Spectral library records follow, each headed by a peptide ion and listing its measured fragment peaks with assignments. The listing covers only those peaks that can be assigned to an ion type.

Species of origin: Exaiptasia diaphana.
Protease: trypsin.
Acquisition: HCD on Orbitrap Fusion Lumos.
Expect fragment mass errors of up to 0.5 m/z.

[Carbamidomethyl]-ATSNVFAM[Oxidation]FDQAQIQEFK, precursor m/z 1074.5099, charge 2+
147.10[10.7] "y1"
202.09[22.3] "a2"
212.08[13.0] "b2-H2O"
230.09[37.5] "b2"
294.18[24.6] "y2"
299.11[15.2] "b3-H2O"
403.14[8.3] "a4"
405.18[20.5] "y3-H2O"
413.13[43.7] "b4-H2O"
423.16[13.0] "y3"
431.13[45.9] "b4"
432.14[17.3] "b4 isotope"
502.19[16.4] "a5"
512.19[10.5] "b5-H2O"
530.20[100.0] "b5"
531.14[29.3] "b5 isotope"
533.16[13.6] "y4-H2O"
534.17[20.0] "y4-NH3"
551.24[34.7] "y4"
552.16[11.7] "y4 isotope"
660.25[11.6] "b6-NH3"
664.27[30.5] "y5"
665.24[12.2] "y5 isotope"
677.27[12.0] "b6"
748.29[15.1] "b7"
775.25[10.3] "y6-NH3"
792.32[23.5] "y6"
793.29[9.6] "y6 isotope"
863.34[26.1] "y7"
864.33[15.2] "y7 isotope"
895.29[6.9] "b8"
974.37[13.5] "y8-NH3"
975.34[8.7] "y8-NH3 isotope"
991.37[22.1] "y8"
992.34[12.2] "y8 isotope"
1106.41[23.0] "y9"
1107.36[15.6] "y9 isotope"
1253.45[21.2] "y10"
1254.46[17.2] "y10 isotope"
1400.47[9.0] "y11"
1401.48[8.0] "y11 isotope"
1471.50[10.3] "y12"
1472.52[8.3] "y12 isotope"
Confidence: 0.85